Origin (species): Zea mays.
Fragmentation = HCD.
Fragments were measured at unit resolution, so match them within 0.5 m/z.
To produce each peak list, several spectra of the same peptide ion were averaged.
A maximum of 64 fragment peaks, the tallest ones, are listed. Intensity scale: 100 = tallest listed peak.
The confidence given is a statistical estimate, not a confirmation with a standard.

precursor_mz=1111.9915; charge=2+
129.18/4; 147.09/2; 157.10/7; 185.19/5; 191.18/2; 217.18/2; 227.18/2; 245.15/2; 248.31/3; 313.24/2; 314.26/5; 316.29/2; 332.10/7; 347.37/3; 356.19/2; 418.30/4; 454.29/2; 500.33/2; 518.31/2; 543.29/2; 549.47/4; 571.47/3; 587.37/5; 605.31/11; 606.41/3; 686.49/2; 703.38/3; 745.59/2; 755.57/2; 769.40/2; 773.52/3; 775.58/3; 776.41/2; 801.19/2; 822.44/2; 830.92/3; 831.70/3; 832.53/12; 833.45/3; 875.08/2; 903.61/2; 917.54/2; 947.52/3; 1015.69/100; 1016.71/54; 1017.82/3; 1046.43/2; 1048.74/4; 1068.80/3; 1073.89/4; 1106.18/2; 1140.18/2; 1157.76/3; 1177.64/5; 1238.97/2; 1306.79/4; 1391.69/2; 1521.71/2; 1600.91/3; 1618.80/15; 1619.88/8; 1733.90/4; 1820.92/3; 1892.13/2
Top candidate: SPFASDPSQEETDGPEMAVTK
Conf.: 0.99
Modified residues: none
Formula: C93H143N23O38S
Theoretical neutral mass: 2221.9685 Da
Order not shown by the fragments: F3-A4, S8-Q9, P15-E16
Assignments:
y1-H2O	129.18
y1	147.09
a2	157.10
b2	185.19
y2	248.31
b3-H2O	314.26
y3	347.37
y4	418.30
y5	549.47
b6-H2O	587.37
b6	605.31
b6 13C	606.41
y7	775.58
y7 13C	776.41
y8	832.53
y8 13C	833.45
b9	917.54
y9	947.52
y10	1048.74
y20++	1068.80
y11	1177.64
y12	1306.79
b13	1391.69
y14	1521.71
y15-H2O	1600.91
y15	1618.80
y15 13C	1619.88
y16	1733.90
y17	1820.92